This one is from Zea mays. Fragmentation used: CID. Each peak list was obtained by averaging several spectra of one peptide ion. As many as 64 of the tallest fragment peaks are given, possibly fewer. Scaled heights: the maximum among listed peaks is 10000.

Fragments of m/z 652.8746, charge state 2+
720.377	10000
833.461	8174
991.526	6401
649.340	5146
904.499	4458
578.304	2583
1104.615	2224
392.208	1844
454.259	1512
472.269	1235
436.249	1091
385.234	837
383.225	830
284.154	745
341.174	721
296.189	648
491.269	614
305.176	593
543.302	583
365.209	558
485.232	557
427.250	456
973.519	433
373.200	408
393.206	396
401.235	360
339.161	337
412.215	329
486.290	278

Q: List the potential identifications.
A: VTLSAIAASVSSAK
Confidence: firm
Next best: none close

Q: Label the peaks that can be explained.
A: 296.19 b3-H2O+; 305.18 y3+; 373.20 internal-TLSA; 383.23 b4-H2O+; 385.23 internal-LSAI; 392.21 y4+; 393.21 y4+ isotope; 401.24 b4+; 454.26 b5-H2O+; 472.27 b5+; 491.27 y5+; 578.30 y6+; 649.34 y7+; 720.38 y8+; 833.46 y9+; 904.50 y10+; 973.52 y11-H2O+; 991.53 y11+; 1104.62 y12+

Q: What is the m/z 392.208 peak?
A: The m/z 392.208 peak is y4+, meaning the last 4 residues (SSAK), charge 1+.